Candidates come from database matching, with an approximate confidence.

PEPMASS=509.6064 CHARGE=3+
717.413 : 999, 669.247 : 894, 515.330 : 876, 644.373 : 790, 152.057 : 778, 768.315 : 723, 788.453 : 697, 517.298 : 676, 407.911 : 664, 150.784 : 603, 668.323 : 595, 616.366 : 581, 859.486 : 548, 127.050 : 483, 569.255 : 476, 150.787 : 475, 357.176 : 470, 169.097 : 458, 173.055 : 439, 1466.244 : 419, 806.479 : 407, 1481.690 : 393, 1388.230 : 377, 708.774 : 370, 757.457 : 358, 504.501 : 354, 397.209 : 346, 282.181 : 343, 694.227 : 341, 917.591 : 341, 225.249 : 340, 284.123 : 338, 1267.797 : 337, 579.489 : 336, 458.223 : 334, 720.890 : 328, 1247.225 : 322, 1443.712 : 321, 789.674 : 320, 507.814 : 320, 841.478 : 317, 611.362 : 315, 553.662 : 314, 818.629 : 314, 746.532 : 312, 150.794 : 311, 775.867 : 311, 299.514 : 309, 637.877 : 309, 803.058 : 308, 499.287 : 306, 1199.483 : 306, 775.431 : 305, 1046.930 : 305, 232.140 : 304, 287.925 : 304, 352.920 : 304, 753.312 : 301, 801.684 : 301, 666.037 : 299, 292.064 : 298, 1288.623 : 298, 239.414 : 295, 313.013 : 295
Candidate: GDDPALVAATVEQLK [99%]
Modified residues: none; Intensity explained: 29%; Cleavages seen: 7 of 14; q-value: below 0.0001; Source protein: glycine--tRNA ligase (CHLRE_10g433000v5, A0A2K3D9Z9); Protein's organism: Chlamydomonas reinhardtii; Precursor neutral mass: 1525.797 Da
Peak identities:
ion	m/z
y4	517.298
y5	616.366
y6	717.413
y7	788.453
y8	859.486
b2	173.055
b6	569.255
b7	668.323
y4-H2O	499.287
y8-H2O	841.478
y12-H2O++	611.362
internal PAL	282.181
internal DPA	284.123
internal VEQ	357.176
internal DPAL	397.209
internal TVEQ	458.223

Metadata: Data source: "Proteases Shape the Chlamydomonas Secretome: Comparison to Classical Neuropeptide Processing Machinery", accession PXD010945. Sampled organism(s): Chlamydomonas reinhardtii. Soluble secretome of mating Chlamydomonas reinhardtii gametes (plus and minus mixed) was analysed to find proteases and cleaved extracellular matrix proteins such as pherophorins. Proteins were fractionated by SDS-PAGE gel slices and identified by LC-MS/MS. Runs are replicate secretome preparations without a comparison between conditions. Sample details: material: soluble secretome of mating gametes; extract: SDS-PAGE gel slice, tryptic digest. The protein sample was treated with trypsin for digestion. Mass spectrometer: Orbitrap Fusion.